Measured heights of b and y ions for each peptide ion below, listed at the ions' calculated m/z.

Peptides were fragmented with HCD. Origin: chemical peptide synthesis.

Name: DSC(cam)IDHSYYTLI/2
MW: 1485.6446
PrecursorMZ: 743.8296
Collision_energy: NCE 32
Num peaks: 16
132.1019 71 y1
203.0663 17 b2
245.1860 100 y2
346.2336 6 y3
363.0969 18 b3
476.1810 18 b4
489.6847 6 b8++
571.2164 6 b9++
591.2079 5 b5
621.7402 21 b10++
728.2668 45 b6
815.2988 53 b7
978.3622 71 b8
1141.4255 55 b9
1242.4731 30 b10
1355.5573 6 b11

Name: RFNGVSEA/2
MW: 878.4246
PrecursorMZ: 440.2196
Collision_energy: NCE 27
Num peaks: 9
219.0975 9 y2
304.1768 3 b2
306.1296 14 y3
331.1745 8 b6++
418.2197 4 b3
475.2412 45 b4
574.3096 100 b5
661.3416 62 b6
790.3842 60 b7

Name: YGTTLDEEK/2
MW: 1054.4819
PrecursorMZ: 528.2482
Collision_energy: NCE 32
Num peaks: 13
147.1128 17 y1
221.0921 55 b2
276.1554 21 y2
322.1397 12 b3
367.6820 4 y6++
405.1980 19 y3
418.2058 3 y7++
423.1874 2 b4
520.2249 44 y4
633.3090 57 y5
734.3567 66 y6
835.4044 57 y7
892.4258 100 y8

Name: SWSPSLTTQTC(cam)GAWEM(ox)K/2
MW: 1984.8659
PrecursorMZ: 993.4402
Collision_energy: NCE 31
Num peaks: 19
147.1128 13 y1
274.1186 100 b2
294.1482 59 y2
361.1506 23 b3
423.1908 22 y3
609.2701 47 y4
680.3073 9 y5
721.3262 8 y12++
737.3287 30 y6
813.3685 41 y14++
856.8846 8 y15++
897.3593 32 y7
998.4070 45 y8
1126.4656 17 y9
1227.5133 45 y10
1328.5609 54 y11
1441.6450 13 y12
1528.6770 10 y13
1625.7299 20 y14

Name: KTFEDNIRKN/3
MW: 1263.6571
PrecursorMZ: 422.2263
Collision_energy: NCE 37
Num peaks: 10
322.6956 11 y5++
417.2568 100 y3
444.7303 12 y7++
518.2645 9 y8++
530.3409 28 y4
621.2878 7 b5
644.3839 58 y5
759.4108 68 y6
888.4534 77 y7
1035.5217 11 y8

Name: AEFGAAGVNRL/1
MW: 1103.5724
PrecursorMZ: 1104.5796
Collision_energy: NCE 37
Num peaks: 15
201.0870 42 b2
288.2030 21 y2
348.1554 11 b3
402.2459 16 y3
405.1768 53 b4
476.2140 53 b5
547.2511 26 b6
558.3358 21 y5
604.2725 42 b7
629.3729 11 y6
700.4100 16 y7
703.3409 16 b8
757.4315 11 y8
904.4999 100 y9
973.4850 42 b10

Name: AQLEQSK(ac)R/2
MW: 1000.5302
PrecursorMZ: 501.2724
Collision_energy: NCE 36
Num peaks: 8
175.1190 22 y1
200.1030 56 b2
313.1870 6 b3
345.2245 6 y2
432.2565 18 y3
560.3151 36 y4
689.3577 58 y5
802.4418 100 y6